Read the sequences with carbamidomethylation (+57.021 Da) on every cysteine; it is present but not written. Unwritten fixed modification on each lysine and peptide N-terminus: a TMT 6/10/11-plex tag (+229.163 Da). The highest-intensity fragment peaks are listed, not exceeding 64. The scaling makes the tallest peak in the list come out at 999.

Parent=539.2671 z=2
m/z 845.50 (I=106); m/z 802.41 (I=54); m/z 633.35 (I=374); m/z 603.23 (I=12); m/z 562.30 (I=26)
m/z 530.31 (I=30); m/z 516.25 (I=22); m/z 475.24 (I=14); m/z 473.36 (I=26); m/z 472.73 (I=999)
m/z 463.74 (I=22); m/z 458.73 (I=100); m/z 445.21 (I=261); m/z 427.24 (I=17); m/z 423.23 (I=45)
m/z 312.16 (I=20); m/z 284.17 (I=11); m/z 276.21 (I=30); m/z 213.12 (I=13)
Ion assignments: {"y4": 445.21, "y5": 516.25, "y6": 603.23, "b3": 475.24, "b4": 562.30, "b5": 633.35, "b7": 845.50, "y4-H2O": 427.24, "precursor-H2O(2+)": 530.31}
Candidate: SSASAPDVD
Estimated confidence: confident, 99%
Modified residues: only the fixed ones
Monoisotopic mass: 1076.5189 Da
Precursor error: +0.7 ppm
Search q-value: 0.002
From protein: SERPINE1 mRNA-binding protein 1 (SERBP1, Q8NC51)
Residues: 391-399
Measured neutral mass: 1076.520 Da
Termini: one end was not made by the enzyme
Order taken from the database: S1-A3, P6-D7, V8-D9

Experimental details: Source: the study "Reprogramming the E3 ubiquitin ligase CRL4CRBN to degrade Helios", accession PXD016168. Sample organism: Homo sapiens. Recorded for this sample: run type: fraction series; strain: Jurkat; material: cells; health: T-cell acute lymphoblastic leukemia cell line; time: 4 hours; tmt channels: vehicle (DMSO) x3, ALV1 1 µM, ALV2 1 µM; fraction: 4. The proteins underwent trypsin digestion. Spectra were recorded on Orbitrap Fusion Lumos using CID fragmentation. Expect fragment mass errors of up to 0.5 m/z.